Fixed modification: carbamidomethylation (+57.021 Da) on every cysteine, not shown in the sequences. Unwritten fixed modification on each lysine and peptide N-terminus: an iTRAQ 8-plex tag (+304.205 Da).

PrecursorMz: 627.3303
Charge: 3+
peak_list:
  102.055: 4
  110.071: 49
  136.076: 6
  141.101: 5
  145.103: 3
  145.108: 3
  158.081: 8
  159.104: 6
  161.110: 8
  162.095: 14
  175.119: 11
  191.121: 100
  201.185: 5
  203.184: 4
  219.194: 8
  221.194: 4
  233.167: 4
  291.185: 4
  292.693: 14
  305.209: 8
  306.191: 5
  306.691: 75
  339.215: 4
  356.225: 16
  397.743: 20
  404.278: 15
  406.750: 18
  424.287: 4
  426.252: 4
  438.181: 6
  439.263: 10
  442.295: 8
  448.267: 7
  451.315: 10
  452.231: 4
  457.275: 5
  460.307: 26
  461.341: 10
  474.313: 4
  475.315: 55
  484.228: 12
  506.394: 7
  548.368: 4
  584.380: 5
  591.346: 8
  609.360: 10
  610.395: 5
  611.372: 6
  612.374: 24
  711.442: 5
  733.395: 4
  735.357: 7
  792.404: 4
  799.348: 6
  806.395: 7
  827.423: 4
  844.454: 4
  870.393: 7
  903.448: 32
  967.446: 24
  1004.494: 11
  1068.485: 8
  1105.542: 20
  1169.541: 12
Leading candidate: VAHVTTPAGWM[Oxidation]AYR 0.99
Modifications: oxidation on M11; Formula: C78[13C]7H130N23[15N]O22S; Monoisotopic mass: 1878.9717 Da; Mass error: -1.4 ppm; Matched intensity: 57%; Backbone bonds with an ion: 9 of 13; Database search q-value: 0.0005; From protein: Glycerol kinase (PTTT1_LOCUS672, A0A8J9T3Z5); Position in protein: 153-166; Species: Phaeodactylum tricornutum; Order not fixed by the main ion series: G9-Y13
Ions assigned:
110.07  immonium H
136.08  immonium Y
175.12  y1
305.21  tag ion
306.69  b3(2+)
356.23  b4(2+)
397.74  b5-H2O(2+)
404.28  b1
406.75  b5(2+)
448.27  b6-H2O(2+)
457.28  b6(2+)
475.32  b2
484.23  y8(2+)
584.38  a3
612.37  b3
711.44  b4
735.36  y6-CH4SO
799.35  y6
806.40  y7-CH4SO
870.39  y7
903.45  y8-CH4SO
967.45  y8
1004.49  y9-CH4SO
1068.49  y9
1105.54  y10-CH4SO
1169.54  y10

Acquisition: Species: Phaeodactylum tricornutum. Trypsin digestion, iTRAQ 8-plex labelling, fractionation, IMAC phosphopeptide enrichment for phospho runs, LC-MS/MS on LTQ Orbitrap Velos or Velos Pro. Sample conditions: material: cells. Digestion enzyme: trypsin. Acquisition instrument: LTQ Orbitrap Velos.